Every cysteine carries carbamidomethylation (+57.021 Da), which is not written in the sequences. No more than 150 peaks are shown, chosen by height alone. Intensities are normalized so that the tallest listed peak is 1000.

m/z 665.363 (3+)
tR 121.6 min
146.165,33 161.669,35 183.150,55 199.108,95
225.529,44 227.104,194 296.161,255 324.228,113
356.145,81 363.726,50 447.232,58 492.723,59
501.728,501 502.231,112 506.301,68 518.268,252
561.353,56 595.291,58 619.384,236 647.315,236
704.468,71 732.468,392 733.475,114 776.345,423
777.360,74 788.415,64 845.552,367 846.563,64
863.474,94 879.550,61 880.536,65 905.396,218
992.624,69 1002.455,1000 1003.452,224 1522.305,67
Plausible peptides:
- LPPTPLLLFPEEEATNGR: 0.99
Formula: C91H144N22O28 | Calculated mass: 1993.0520 Da | Share of listed intensity explained: 87% | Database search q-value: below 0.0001 | From protein: Lipid droplet-regulating VLDL assembly factor AUP1 (Aup1, P70295) | Residues: 151-168 | Precursor neutral mass: 1993.067 Da | Order not fixed by the main ion series: L1-P5, T15-R18
Marked peaks:
* 183.15 = a2
* 199.11 = int PT
* 227.10 = int PE
* 296.16 = int PPT
* 324.23 = int PLL
* 356.15 = int PEE
* 447.23 = y4
* 492.72 = y9-H2O²⁺
* 501.73 = y9²⁺
* 502.23 = y9²⁺ isotope
* 506.30 = b5
* 518.27 = y5
* 619.38 = b6
* 647.32 = y6
* 704.47 = a7
* 732.47 = b7
* 733.48 = b7 isotope
* 776.35 = y7
* 845.55 = b8
* 905.40 = y8
* 992.62 = b9
* 1002.46 = y9
* 1003.45 = y9 isotope

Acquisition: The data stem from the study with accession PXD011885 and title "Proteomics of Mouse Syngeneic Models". Sample from Mus musculus. Sample conditions: strain: EL4; tumor type: T cell lymphoma; extract: membrane-enriched fraction. The enzyme used for digestion was trypsin. These are HCD spectra acquired on Q Exactive.